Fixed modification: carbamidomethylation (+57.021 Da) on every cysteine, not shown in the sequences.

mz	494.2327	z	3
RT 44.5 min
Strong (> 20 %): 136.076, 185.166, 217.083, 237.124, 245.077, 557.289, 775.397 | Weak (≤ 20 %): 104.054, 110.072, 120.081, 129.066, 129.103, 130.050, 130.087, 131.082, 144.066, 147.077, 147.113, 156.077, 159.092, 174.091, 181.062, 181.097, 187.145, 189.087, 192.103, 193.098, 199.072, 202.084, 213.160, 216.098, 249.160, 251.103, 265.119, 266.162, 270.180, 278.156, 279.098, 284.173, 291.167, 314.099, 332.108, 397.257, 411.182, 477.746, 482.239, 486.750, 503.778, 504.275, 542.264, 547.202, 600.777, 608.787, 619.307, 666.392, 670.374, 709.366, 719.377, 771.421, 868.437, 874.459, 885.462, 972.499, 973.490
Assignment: TYDESNTICLHK (confidence 99%)
Modified residues: only the fixed ones
Monoisotopic mass: 1479.6664 Da
Backbone bonds with an ion: 9 of 11
Protein match: Coactosin-like protein (NEMVEDRAFT_v1g170922, A7SI89)
Residues: 31-42
Taxon: Nematostella vectensis
Termini: one end was not made by the enzyme
Residues whose order the peaks leave open: T1-Y2, D3-E4
What each peak is: 110.072 [imm. H], 129.103 [y1-H2O+], 130.087 [y1-NH3+], 136.076 [imm. Y], 147.113 [y1+], 189.087 [internal ES-CO], 199.072 [internal ES-H2O], 202.084 [internal SN], 216.098 [internal NT], 217.083 [internal ES], 237.124 [a2+], 245.077 [internal DE], 251.103 [internal YD-CO], 265.119 [b2+], 266.162 [y2-H2O+], 279.098 [internal YD], 284.173 [y2+], 314.099 [internal DES-H2O], 332.108 [internal DES], 397.257 [y3+], 411.182 [internal CLH], 477.746 [y8-H2O++], 486.750 [y8++], 542.264 [y9-H2O++], 557.289 [y4+], 608.787 [y10++], 670.374 [y5+], 771.421 [y6+], 868.437 [y7-NH3+], 885.462 [y7+], 972.499 [y8+]

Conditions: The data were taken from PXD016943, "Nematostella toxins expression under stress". The material is from Nematostella vectensis. The study asks how abiotic stress affects venom (toxin) production in the sea anemone Nematostella vectensis from populations along a latitudinal cline. For proteomics, female polyps from a Massachusetts and a North Carolina population were exposed to a combined stress (heat, salinity, UV) or kept at control conditions, and their proteomes were compared by label-free quantification, with control and stress samples run in pairs and technical triplicates. Sample conditions: material: whole polyps (3 females pooled); strain: North Carolina population; treatment: control (20 °C, normal conditions). Digestion protease: trypsin. Instrument: Q Exactive, HCD.